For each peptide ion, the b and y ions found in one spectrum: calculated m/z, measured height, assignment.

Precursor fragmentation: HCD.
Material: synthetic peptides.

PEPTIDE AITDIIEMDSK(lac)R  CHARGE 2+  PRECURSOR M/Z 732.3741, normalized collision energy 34
175.1190, 43 y1
185.1284, 38 b2
286.1761, 9 b3
401.2031, 33 b4
462.2671, 31 y3
514.2871, 8 b5
577.2940, 15 y4
708.3345, 34 y5
756.4138, 7 b7
837.3771, 77 y6
887.4543, 5 b8
950.4612, 100 y7
1063.5452, 22 y8
1178.5721, 24 y9
1279.6199, 39 y10

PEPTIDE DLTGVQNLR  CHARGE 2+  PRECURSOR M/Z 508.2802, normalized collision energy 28
175.1190, 10 y1
229.1183, 40 b2
265.6559, 2 y4++
288.2030, 4 y2
315.1901, 6 y5++
330.1660, 12 b3
343.7008, 2 y6++
387.1874, 6 b4
394.2247, 37 y7++
402.2459, 15 y3
486.2558, 5 b5
530.3045, 66 y4
629.3729, 22 y5
686.3944, 88 y6
787.4421, 100 y7

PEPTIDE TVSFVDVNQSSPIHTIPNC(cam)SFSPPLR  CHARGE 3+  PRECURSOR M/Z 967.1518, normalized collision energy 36
175.1190, 9 y1
201.1234, 32 b2
288.1554, 14 b3
435.2238, 3 b4
482.3085, 21 y4
569.3406, 6 y5
763.3826, 6 y13++
803.4410, 6 y7
868.4510, 2 y15++
963.4717, 7 y8
1076.5338, 2 y19++
1077.5146, 6 y9
1174.5674, 100 y10
1183.5815, 3 y21++
1287.6514, 20 y11
1306.6261, 2 b24++
1388.6991, 20 y12
1525.7581, 16 y13
1735.8949, 7 y15

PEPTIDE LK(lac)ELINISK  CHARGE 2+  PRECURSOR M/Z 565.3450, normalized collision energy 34
147.1128, 23 y1
234.1448, 33 y2
314.2074, 46 b2
347.2289, 14 y3
443.2500, 38 b3
461.2718, 35 y4
508.8029, 17 y8++
556.3341, 15 b4
574.3559, 23 y5
669.4182, 3 b5
687.4399, 35 y6
783.4611, 6 b6
816.4825, 100 y7
1016.5986, 30 y8

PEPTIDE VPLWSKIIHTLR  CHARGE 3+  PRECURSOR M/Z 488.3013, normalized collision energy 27
197.1284, 19 b2
263.6584, 10 y4++
310.2125, 6 b3
320.2005, 3 y5++
376.7425, 3 y6++
389.2507, 13 y3
440.7900, 6 y7++
484.3060, 29 y8++
526.3096, 23 y4
577.3456, 100 y9++
633.8877, 87 y10++
639.3937, 16 y5
682.4141, 74 y11++
752.4777, 10 y6
967.6047, 10 y8

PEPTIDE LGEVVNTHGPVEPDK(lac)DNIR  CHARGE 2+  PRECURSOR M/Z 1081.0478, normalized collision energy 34
171.1128, 25 b2
175.1190, 55 y1
288.2030, 7 y2
300.1554, 59 b3
399.2238, 40 b4
402.2459, 78 y3
717.3890, 74 y5
724.8600, 24 y12++
850.4418, 20 b8
907.4632, 18 b9
929.4687, 84 y7
931.4738, 25 y16++
1058.5112, 23 y8
1254.6324, 50 y10
1311.6539, 100 y11
1448.7129, 23 y12
1549.7605, 14 y13

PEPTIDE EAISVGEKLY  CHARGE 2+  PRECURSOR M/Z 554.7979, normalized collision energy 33
182.0812, 40 y1
201.0870, 100 b2
295.1652, 9 y2
314.1711, 13 b3
401.2031, 6 b4
423.2602, 39 y3
454.7580, 2 y8++
500.2715, 2 b5
552.3028, 8 y4
557.2930, 2 b6
609.3243, 85 y5
686.3356, 2 b7
708.3926, 34 y6
795.4247, 92 y7
814.4305, 4 b8
908.5088, 18 y8
927.5146, 9 b9
979.5459, 3 y9

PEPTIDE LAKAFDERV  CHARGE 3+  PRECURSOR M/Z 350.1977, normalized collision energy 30
185.1284, 3 b2
274.1874, 9 y2
384.2605, 1 b4
403.2299, 62 y3
432.7323, 20 y7++
468.2509, 10 y8++
518.2569, 19 y4
665.3253, 31 y5
736.3624, 100 y6
864.4574, 1 y7

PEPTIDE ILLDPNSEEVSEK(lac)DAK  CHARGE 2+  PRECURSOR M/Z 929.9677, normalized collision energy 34
147.1128, 10 y1
218.1499, 17 y2
227.1754, 100 b2
333.1768, 13 y3
340.2595, 8 b3
455.2864, 10 b4
533.2930, 22 y4
662.3356, 11 y5
666.3821, 8 b6
702.8281, 46 y12++
749.3676, 52 y6
760.3416, 4 y13++
848.4360, 22 y7
977.4786, 31 y8
1106.5211, 16 y9
1193.5532, 33 y10
1307.5962, 18 y11
1404.6489, 98 y12
1519.6758, 23 y13
1632.7599, 14 y14

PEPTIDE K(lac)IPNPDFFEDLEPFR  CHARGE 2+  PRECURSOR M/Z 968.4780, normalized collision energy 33
175.1190, 14 y1
314.2074, 17 b2
322.1874, 1 y2
411.2602, 2 b3
419.2401, 41 y3
525.3031, 1 b4
548.2827, 11 y4
622.3559, 1 b5
661.3668, 36 y5
706.3301, 23 y11++
759.3616, 1 b12++
763.3515, 3 y12++
776.3937, 20 y6
811.8779, 7 y13++
868.4199, 1 y14++
905.4363, 28 y7
1052.5048, 36 y8
1199.5731, 42 y9
1275.5892, 1 b10
1314.6001, 15 y10
1388.6732, 1 b11
1411.6528, 100 y11
1525.6958, 8 y12
1622.7485, 80 y13

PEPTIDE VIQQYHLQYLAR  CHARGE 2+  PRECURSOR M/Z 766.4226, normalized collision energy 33
175.1190, 100 y1
341.2183, 27 b3
650.3621, 23 y5
660.3464, 18 y10++
763.4461, 43 y6
900.5050, 66 y7
1063.5684, 34 y8
1191.6270, 30 y9
1319.6855, 46 y10

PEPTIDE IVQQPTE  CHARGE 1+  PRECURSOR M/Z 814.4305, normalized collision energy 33
148.0604, 4 y1
213.1598, 31 b2
249.1081, 40 y2
341.2183, 72 b3
346.1609, 100 y3
469.2769, 20 b4
474.2195, 11 y4
602.2780, 2 y5
701.3464, 5 y6

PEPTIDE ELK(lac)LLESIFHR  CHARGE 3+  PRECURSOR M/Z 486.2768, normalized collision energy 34
156.5926, 3 y2++
175.1190, 53 y1
230.1268, 9 y3++
243.1339, 17 b2
312.1779, 32 y2
330.1848, 5 y5++
394.7061, 6 y6++
443.2500, 25 b3
451.2481, 6 y7++
459.2463, 100 y3
556.3341, 9 b4
572.3303, 24 y4
573.3263, 6 b9++
607.8482, 5 y9++
659.3624, 87 y5
788.4050, 68 y6
901.4890, 44 y7
1014.5731, 11 y8

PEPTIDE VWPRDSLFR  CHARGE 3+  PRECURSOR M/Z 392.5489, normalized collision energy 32
175.1190, 15 y1
286.1550, 3 b2
322.1874, 2 y2
397.2194, 3 y6++
445.7458, 100 y7++
522.3035, 7 y4
538.7855, 22 y8++
637.3304, 10 y5